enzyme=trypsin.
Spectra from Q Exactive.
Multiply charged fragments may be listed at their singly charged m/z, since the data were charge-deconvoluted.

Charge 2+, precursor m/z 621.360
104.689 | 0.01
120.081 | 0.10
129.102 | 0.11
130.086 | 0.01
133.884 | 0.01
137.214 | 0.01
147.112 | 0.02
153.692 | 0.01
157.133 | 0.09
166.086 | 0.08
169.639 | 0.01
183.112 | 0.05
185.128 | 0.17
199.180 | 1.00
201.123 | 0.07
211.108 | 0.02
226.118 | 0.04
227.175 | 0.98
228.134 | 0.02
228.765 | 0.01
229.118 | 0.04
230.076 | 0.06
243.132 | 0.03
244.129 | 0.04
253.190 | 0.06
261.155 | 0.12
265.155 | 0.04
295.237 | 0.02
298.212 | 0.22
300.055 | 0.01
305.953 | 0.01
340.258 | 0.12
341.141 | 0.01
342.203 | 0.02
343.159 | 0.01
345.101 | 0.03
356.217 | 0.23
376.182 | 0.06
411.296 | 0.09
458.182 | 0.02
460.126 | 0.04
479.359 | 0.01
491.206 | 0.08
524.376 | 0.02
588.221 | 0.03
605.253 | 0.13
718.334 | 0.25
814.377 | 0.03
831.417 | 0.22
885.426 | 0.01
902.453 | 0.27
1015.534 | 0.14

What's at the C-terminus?
K, that is, lysine.

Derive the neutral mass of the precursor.
With 1.00728 as the proton mass, (m/z − 1.00728) × 2 = 1240.705 Da.

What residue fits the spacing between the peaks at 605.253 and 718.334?
Gap of 113.081 observed, consistent with residue mass 113.084 for leucine or isoleucine (L/I).

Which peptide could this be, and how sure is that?
LLIALLNDDNK, 99%

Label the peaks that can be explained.
199.180: a2 | 227.175: b2 | 902.453: y8 | 718.334: y6 | 298.212: int(LIA) | 831.417: y7 | 185.128: int(IA) | 1015.534: y9 | 605.253: y5 | 340.258: b3 | 261.155: y2 | 129.102: y1-18 | 411.296: b4 | 157.133: int(IA-28) | 491.206: y4 | 376.182: y3 | 230.076: int(ND) | 244.129: y2-17 | 345.101: int(NDD) | 588.221: y5-17 | 147.112: y1 | 228.134: int(LN) | 524.376: b5 | 130.086: y1-17 | 885.426: y8-17 | 343.159: int(LND)

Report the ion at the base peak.
What appears at m/z 199.180 is a2, namely the first 2 residues (LL), charge 1+, minus CO.